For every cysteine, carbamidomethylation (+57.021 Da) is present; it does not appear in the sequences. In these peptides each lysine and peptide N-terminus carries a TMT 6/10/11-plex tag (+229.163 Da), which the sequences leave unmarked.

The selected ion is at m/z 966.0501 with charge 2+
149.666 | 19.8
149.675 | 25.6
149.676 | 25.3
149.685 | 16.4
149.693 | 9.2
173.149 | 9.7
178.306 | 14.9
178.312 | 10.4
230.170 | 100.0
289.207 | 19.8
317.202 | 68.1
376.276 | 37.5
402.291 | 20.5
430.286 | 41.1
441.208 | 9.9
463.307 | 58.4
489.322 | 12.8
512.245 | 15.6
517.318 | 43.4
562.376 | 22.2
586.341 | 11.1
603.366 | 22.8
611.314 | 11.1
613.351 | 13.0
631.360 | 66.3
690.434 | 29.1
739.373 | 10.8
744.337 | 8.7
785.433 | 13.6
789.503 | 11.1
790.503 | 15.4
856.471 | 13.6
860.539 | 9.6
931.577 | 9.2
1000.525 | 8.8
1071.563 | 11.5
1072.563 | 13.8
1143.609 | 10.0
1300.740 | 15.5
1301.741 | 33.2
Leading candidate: SLSNPGAGSAAVQVSK
Probability correct: 99%
Close rivals: none close
Modified residues: only the fixed ones
Chemical formula: C77[13C]8H145N21[15N]2O27
Theoretical neutral mass: 1930.0889 Da
Precursor error: -1.7 ppm
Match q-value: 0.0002
Measured neutral mass: 1930.086 Da
Order not fixed by the main ion series: P5-G6, G8-S9
Assigned peaks:
cleaved tag: 230.17
a1+: 289.21
b1+: 317.20
y1+: 376.28
a2+: 402.29
b2+: 430.29
internal PGAGSA: 441.21
y2+: 463.31
a3+: 489.32
b3+: 517.32
y3+: 562.38
a4+: 603.37
b4-H2O+: 613.35
b4+: 631.36
y4+: 690.43
b6+: 785.43
y5+: 789.50
b7+: 856.47
y6+: 860.54
y7+: 931.58
b9+: 1000.53
b10+: 1071.56
b10+ isotope: 1072.56
y12+: 1300.74

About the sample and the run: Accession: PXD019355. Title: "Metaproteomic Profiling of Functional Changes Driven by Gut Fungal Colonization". The sample was prepared from Mus musculus. The peptides come from proteins digested with trypsin. Instrument used: Orbitrap Fusion Lumos. Fragmentation used: HCD.